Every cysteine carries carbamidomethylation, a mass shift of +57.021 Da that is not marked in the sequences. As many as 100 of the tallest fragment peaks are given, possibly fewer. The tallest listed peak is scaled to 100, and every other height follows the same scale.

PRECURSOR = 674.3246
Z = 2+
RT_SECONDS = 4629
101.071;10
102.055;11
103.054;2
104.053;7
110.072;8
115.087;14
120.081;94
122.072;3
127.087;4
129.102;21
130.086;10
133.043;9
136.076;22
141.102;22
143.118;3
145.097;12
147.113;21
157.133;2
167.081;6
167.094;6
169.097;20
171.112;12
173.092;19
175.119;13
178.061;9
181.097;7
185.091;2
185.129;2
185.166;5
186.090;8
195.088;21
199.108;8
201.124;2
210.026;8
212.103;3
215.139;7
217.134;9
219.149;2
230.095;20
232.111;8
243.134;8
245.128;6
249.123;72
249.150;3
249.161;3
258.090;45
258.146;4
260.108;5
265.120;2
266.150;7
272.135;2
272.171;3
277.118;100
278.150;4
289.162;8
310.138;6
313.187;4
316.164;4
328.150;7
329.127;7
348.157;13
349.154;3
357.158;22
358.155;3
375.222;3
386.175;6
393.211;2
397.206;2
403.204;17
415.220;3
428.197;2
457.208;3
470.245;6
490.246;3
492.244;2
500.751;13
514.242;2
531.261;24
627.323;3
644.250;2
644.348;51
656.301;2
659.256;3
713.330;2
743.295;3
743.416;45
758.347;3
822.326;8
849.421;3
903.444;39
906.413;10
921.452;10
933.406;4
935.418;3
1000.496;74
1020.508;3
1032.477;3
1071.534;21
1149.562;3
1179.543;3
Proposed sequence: FEAPCVLQNNR (0.99)
Modified residues: only the fixed ones
Chemical formula: C57H90N18O18S
Share of listed intensity explained: 62%
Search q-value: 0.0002
Measured neutral mass: 1346.635 Da
Fragment annotation: 277.12 -> b2, 120.08 -> imm. F, 1000.50 -> y8, 249.12 -> a2, 644.35 -> y5, 743.42 -> y6, 258.09 -> int. PC, 903.44 -> y7, 531.26 -> y4, 357.16 -> int. PCV, 1071.53 -> y9, 230.10 -> int. PC-CO, 403.20 -> y3, 500.75 -> y8++, 175.12 -> y1, 348.16 -> b3, 102.06 -> imm. E, 101.07 -> imm. Q, 133.04 -> imm. C(cam), 289.16 -> y2, 232.11 -> int. CV-CO, 329.13 -> int. APC, 470.25 -> int. PCVL, 386.18 -> y3-NH3, 260.11 -> int. CV, 627.32 -> y5-NH3, 492.24 -> y8-NH3++, 272.14 -> y2-NH3, 514.24 -> y4-NH3, 428.20 -> int. APCV
Apparently also in the isolation window: APFVNDVDDVEK/2 at m/z 674.32, with 147.11 -> y1, 169.10 -> b2, 316.16 -> b3, 375.22 -> y3, 490.25 -> y4, 1032.48 -> y9, 1179.54 -> y10

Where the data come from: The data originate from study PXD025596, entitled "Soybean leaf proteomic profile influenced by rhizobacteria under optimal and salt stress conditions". Organism of origin: Glycine max. Recorded for this sample: material: leaf; setting: growth chamber, vermiculite; time: 28 days after planting. Proteins were subjected to digestion with trypsin. The instrument in this experiment was Q Exactive HF.